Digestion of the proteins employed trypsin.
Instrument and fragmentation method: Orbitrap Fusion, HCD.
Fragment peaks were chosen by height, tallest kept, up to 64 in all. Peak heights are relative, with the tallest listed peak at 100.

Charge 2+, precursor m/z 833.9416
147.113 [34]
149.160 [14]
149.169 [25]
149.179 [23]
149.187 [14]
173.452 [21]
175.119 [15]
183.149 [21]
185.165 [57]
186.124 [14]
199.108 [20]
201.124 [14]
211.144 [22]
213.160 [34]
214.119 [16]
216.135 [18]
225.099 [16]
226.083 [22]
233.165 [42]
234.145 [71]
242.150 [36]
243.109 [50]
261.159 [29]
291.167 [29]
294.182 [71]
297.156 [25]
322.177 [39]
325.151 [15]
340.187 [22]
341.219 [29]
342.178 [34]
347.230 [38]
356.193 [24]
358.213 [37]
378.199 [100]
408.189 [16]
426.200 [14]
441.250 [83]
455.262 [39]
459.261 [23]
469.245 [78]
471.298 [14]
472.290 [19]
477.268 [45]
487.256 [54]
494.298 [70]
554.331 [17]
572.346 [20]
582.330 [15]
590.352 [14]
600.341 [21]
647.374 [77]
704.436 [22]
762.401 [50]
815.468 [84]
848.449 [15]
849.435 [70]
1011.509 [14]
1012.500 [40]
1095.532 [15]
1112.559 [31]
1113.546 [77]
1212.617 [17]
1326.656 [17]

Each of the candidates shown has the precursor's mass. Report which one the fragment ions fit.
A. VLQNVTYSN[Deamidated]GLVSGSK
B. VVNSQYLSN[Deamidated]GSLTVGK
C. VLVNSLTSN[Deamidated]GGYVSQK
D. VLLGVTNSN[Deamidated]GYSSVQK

The answer is A, VLQNVTYSN[Deamidated]GLVSGSK.

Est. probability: 99%
Assigned peaks: 147.113 (y1); 234.145 (y2); 291.167 (y3); 378.199 (y4); 477.268 (y5); 590.352 (y6); 647.374 (y7); 762.401 (y8); 849.435 (y9); 1012.500 (y10); 1113.546 (y11); 1212.617 (y12); 1326.656 (y13); 213.160 (b2); 341.219 (b3); 455.262 (b4); 554.331 (b5); 216.135 (y2-H2O); 459.261 (y5-H2O); 572.346 (y6-H2O); 1095.532 (y11-H2O); 185.165 (a2); 186.124 (int NV-CO); 201.124 (int VT); 214.119 (int NV); 242.150 (int LQ); 243.109 (int QN); 342.178 (int QNV); 356.193 (int LQN)